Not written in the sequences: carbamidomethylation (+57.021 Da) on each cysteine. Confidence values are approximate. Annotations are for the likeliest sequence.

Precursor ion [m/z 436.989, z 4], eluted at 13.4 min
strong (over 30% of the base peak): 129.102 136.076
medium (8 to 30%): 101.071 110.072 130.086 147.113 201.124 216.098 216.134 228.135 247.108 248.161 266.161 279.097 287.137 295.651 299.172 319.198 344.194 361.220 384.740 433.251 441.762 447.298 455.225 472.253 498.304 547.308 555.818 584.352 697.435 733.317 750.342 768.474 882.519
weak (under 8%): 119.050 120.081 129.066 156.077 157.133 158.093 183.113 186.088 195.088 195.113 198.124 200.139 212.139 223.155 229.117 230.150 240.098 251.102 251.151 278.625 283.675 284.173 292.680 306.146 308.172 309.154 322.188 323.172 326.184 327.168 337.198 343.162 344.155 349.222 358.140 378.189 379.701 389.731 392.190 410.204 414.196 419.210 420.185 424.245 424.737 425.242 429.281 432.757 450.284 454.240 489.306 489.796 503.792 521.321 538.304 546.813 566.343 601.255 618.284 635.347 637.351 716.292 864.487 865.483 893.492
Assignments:
Q immonium: 101.071
H immonium: 110.072
y1-H2O: 129.102
y1-NH3: 130.086
Y immonium: 136.076
y1: 147.113
int. NA-CO: 158.093
int. NA: 186.088
b2-H2O: 198.124
int. KA: 200.139
int. DL-CO: 201.124
int. SQ: 216.098
b2: 216.134
int. LH-CO: 223.155
int. LN: 228.135
int. DL: 229.117
y2-H2O: 230.150
y2: 248.161
int. YD-CO: 251.102
int. LH: 251.151
int. HK: 266.161
int. YD: 279.097
y5-H2O^2: 283.675
y5^2: 292.680
int. LNA: 299.172
b5-H2O^2: 309.154
y3: 319.198
int. ALH: 322.188
b3-H2O: 326.184
b3-NH3: 327.168
int. HKA: 337.198
int. DLN: 343.162
int. SQQ: 344.155
b3: 344.194
y6^2: 349.222
y7^2: 384.740
int. DLNA: 414.196
int. QQY: 420.185
y4-H2O: 429.281
y8-H2O^2: 432.757
y8-NH3^2: 433.251
y8^2: 441.762
y4: 447.298
int. ALHK: 450.284
b4-H2O: 454.240
b4-NH3: 455.225
b4: 472.253
y9-NH3^2: 489.796
y9^2: 498.304
y10-H2O^2: 546.813
y10-NH3^2: 547.308
y10^2: 555.818
y5-H2O: 566.343
y5: 584.352
b5-NH3: 618.284
y11^2: 637.351
y6: 697.435
b6-NH3: 733.317
b6: 750.342
y7: 768.474
y8-NH3: 865.483
y8: 882.519
Rank 1: KSQQYDLNALHKATK
Posterior probability: 99%
Modified residues: none
Molecular formula: C76H125N23O24
Bond coverage: 13 of 14
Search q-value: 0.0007
Source protein: Semenogelin-2 (SEMG2, Q02383)
Protein positions: 81-95
Stretches of unproven order: K1-S2

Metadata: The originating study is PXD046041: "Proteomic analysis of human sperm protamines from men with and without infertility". Taxon: Homo sapiens. Conditions of this sample: material: sperm; extract: acid-extracted protamines, gel bands of protamine 1 and 2. Protease for the digest: trypsin. Which instrument? Orbitrap Fusion Lumos.